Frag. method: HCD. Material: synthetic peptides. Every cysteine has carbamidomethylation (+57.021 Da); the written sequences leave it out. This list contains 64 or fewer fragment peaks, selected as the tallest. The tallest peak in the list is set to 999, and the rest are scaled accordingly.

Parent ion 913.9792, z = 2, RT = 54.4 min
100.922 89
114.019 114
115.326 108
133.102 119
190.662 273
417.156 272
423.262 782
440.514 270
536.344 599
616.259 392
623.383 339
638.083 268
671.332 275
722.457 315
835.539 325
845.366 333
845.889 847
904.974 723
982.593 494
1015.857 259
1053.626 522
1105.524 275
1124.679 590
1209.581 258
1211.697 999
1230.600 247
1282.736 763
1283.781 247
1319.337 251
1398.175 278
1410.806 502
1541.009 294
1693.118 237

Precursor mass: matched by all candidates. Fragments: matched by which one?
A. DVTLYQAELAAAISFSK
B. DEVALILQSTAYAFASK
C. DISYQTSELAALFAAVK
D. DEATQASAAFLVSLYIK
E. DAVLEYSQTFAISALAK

Candidate D.

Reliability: very strong
Peak annotations: 417.16 b4, 423.26 y3, 536.34 y4, 616.26 b6, 623.38 y5, 722.46 y6, 835.54 y7, 845.37 b9, 904.97 parent-H2O++, 982.59 y8, 1053.63 y9, 1105.52 b11, 1124.68 y10, 1211.70 y11, 1282.74 y12, 1410.81 y13